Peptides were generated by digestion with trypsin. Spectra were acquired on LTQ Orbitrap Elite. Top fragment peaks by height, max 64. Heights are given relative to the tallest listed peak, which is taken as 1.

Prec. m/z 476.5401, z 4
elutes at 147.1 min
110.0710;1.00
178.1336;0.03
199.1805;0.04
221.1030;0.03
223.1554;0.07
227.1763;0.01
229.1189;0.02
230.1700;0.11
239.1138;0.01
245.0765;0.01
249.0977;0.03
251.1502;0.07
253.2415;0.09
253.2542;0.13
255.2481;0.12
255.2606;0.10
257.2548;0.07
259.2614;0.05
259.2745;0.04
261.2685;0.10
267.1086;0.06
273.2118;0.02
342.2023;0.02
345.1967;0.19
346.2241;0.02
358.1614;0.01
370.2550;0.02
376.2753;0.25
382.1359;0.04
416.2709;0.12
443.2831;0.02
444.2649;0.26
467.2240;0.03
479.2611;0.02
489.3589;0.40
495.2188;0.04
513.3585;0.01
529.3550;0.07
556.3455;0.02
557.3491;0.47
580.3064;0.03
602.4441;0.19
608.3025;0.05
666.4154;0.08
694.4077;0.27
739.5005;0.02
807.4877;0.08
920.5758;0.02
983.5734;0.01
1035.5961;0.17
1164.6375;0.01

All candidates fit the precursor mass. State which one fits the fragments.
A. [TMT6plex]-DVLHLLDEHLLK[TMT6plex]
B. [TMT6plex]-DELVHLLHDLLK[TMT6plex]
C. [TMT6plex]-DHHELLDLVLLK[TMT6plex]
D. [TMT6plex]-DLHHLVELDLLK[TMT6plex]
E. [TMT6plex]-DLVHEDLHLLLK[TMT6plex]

The answer is [TMT6plex]-DVLHLLDEHLLK[TMT6plex], option A. Matched b and y fragment ions: 14 for A, 4 for B, 4 for C, 4 for D and 6 for E.

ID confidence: 0.99
Fragment ions: 110.0710 = immonium H, 557.3491 = b3, 489.3589 = y2, 694.4077 = b4, 444.2649 = b2, 376.2753 = y1, 602.4441 = y3, 345.1967 = b1, 1035.5961 = b7, 416.2709 = a2, 230.1700 = tag ion, 807.4877 = b5, 666.4154 = a4, 223.1554 = int(LH-CO), 251.1502 = int(LH), 529.3550 = a3, 267.1086 = int(EH), 495.2188 = int(LDEH), 199.1805 = int(LL-CO), 382.1359 = int(DEH), 249.0977 = int(EH-H2O), 342.2023 = int(LLD), 479.2611 = int(HLLD), 229.1189 = int(LD), 370.2550 = y4^2, 920.5758 = b6, 739.5005 = y4, 1164.6375 = b8, 239.1138 = int(EH-CO), 227.1763 = int(LL), 245.0765 = int(DE), 983.5734 = y6, 358.1614 = int(LDE)